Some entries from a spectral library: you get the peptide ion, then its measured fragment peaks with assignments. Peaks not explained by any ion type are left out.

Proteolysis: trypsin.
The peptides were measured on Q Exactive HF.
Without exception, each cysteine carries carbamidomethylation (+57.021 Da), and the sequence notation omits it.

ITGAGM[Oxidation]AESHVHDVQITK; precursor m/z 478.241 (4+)
mz 682.351 intens 100 <y12^2+>
mz 187.144 intens 98 <a2>
mz 129.102 intens 87 <y1-H2O>
mz 147.113 intens 76 <y1>
mz 248.160 intens 57 <y2>
mz 215.139 intens 50 <b2>
mz 784.377 intens 43 <y14^2+>
mz 840.457 intens 42 <y7>
mz 582.310 intens 40 <y10^2+>
mz 101.071 intens 35 <imm Q>
mz 197.128 intens 31 <b2-H2O>
mz 130.086 intens 30 <y1-NH3>
mz 752.881 intens 28 <y14-CH4SO^2+ 13C>
mz 752.379 intens 26 <y14-CH4SO^2+>
mz 420.730 intens 26 <y7^2+>
mz 703.399 intens 23 <y6>
mz 186.087 intens 20 <GAG internal>
mz 361.243 intens 19 <y3>
mz 110.071 intens 19 <imm H>
mz 102.055 intens 18 <imm E>
Confidence: 99%

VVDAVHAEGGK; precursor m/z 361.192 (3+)
mz 171.149 intens 100 <a2>
mz 598.296 intens 93 <y6>
mz 129.102 intens 87 <y1-H2O>
mz 461.236 intens 74 <y5>
mz 442.217 intens 68 <y9^2+>
mz 299.651 intens 61 <y6^2+>
mz 110.071 intens 44 <imm H>
mz 261.156 intens 43 <y3>
mz 187.108 intens 41 <y2-NH3>
mz 349.184 intens 36 <y7^2+>
mz 384.704 intens 34 <y8^2+>
mz 286.140 intens 33 <VDA internal>
mz 130.086 intens 31 <y1-NH3>
mz 491.752 intens 29 <y10^2+>
mz 697.361 intens 28 <y7>
mz 147.113 intens 24 <y1>
mz 423.198 intens 22 <DAVH internal>
Confidence: 99%

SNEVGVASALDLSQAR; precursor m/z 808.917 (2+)
mz 1031.546 intens 100 <y10>
mz 1187.636 intens 95 <y12>
mz 331.124 intens 81 <b3>
mz 960.507 intens 71 <y9>
mz 175.119 intens 49 <y1>
mz 202.082 intens 40 <b2>
mz 802.440 intens 29 <y7>
mz 574.331 intens 28 <y5>
mz 1130.614 intens 24 <y11>
mz 1286.698 intens 20 <y13>
mz 689.355 intens 19 <y6>
mz 873.476 intens 16 <y8>
mz 487.214 intens 16 <b5>
mz 314.097 intens 14 <b3-NH3>
mz 461.244 intens 13 <y4>
mz 244.092 intens 13 <NE internal>
mz 201.123 intens 12 <LS internal>
mz 470.188 intens 12 <b5-NH3>
mz 173.128 intens 12 <LS-CO internal>
mz 185.055 intens 11 <b2-NH3>
mz 228.134 intens 9 <GVA internal>
mz 102.055 intens 7 <imm E>
mz 413.166 intens 7 <b4-NH3>
mz 183.113 intens 6 <LS-H2O internal>
mz 430.193 intens 6 <b4>
mz 246.155 intens 6 <y2>
mz 229.117 intens 6 <EV internal>
Confidence: 99%

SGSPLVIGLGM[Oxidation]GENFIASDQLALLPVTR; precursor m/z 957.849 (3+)
mz 472.286 intens 100 <y4>
mz 769.490 intens 64 <y7>
mz 585.369 intens 43 <y5>
mz 698.453 intens 36 <y6>
mz 541.296 intens 28 <b6>
mz 1283.728 intens 28 <y12>
mz 654.380 intens 20 <b7>
mz 882.575 intens 19 <y8>
mz 1212.690 intens 19 <y11>
mz 442.228 intens 16 <b5>
mz 523.285 intens 12 <b6-H2O>
mz 1010.634 intens 11 <y9>
mz 636.369 intens 8 <b7-H2O>
mz 824.484 intens 8 <b9>
mz 310.211 intens 8 <PLV internal>
mz 175.118 intens 8 <y1>
mz 1125.658 intens 8 <y10>
mz 211.143 intens 7 <PL internal>
mz 120.081 intens 7 <imm F>
mz 1475.712 intens 6 <b15>
mz 331.123 intens 6 <SDQ internal>
mz 424.217 intens 6 <b5-H2O>
mz 244.092 intens 6 <EN internal>
mz 455.259 intens 6 <y4-NH3>
mz 1396.810 intens 5 <y13>
mz 806.474 intens 5 <b9-H2O>
mz 402.160 intens 5 <ASDQ internal>
mz 711.403 intens 5 <b8>
mz 513.302 intens 5 <a6>
mz 276.165 intens 5 <y2>
mz 414.233 intens 4 <a5>
mz 183.148 intens 3 <PL-CO internal>
mz 1589.800 intens 3 <b16 13C>
mz 423.294 intens 3 <PLVI internal>
mz 993.611 intens 3 <y9-NH3>
mz 1588.792 intens 3 <b16>
mz 626.386 intens 3 <a7>
mz 693.391 intens 3 <b8-H2O>
mz 298.175 intens 2 <SPL internal>
mz 185.128 intens 2 <IA internal>
mz 444.207 intens 2 <SDQL internal>
mz 1328.649 intens 2 <b14>
mz 1659.837 intens 2 <b17>
Confidence: 99%

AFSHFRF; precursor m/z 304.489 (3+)
mz 120.081 intens 100 <imm F>
mz 469.254 intens 60 <y3>
mz 347.176 intens 40 <y5^2+>
mz 693.344 intens 27 <y5>
mz 606.313 intens 25 <y4>
mz 322.187 intens 23 <y2>
mz 110.071 intens 18 <imm H>
mz 191.117 intens 10 <a2>
mz 420.710 intens 8 <y6^2+>
mz 338.171 intens 6 <y5-H2O^2+>
Confidence: 99%